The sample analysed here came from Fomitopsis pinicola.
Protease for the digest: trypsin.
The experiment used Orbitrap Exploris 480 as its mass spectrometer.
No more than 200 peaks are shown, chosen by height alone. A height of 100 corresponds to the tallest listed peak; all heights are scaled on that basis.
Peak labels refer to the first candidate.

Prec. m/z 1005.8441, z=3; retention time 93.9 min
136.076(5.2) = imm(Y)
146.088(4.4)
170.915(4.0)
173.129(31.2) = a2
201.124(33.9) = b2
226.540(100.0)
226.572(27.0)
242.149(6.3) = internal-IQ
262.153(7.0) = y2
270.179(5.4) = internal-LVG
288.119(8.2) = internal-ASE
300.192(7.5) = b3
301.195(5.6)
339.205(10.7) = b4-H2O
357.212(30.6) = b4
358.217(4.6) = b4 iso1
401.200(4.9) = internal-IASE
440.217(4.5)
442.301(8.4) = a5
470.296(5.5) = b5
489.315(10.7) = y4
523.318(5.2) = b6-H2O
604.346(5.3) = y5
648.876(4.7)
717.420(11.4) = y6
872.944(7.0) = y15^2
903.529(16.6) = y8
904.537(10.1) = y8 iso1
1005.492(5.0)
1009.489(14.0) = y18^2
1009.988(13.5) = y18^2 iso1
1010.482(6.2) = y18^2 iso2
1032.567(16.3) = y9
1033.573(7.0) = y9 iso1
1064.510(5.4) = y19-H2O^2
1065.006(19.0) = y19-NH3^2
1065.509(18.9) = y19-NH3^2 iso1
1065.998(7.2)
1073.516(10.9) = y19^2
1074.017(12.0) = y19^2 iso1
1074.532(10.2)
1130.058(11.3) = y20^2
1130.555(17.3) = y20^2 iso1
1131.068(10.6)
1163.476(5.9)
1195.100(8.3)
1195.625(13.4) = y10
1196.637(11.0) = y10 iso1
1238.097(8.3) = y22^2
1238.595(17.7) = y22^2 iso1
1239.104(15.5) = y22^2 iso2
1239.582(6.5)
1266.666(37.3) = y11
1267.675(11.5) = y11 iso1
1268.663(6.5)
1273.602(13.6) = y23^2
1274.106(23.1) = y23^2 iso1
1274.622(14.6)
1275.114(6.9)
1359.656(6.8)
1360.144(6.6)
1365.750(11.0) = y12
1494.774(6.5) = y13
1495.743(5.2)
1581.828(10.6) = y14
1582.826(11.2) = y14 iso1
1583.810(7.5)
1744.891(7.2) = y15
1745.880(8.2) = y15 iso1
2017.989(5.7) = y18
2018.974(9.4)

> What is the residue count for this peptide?
It contains 28 residues.

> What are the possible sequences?
SLVGIASEIQGTDYSEVAYESVLDKVSR
Confidence: near certain, 99%
Could also be: nothing close

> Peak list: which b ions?
b2, b3, b4 and b5.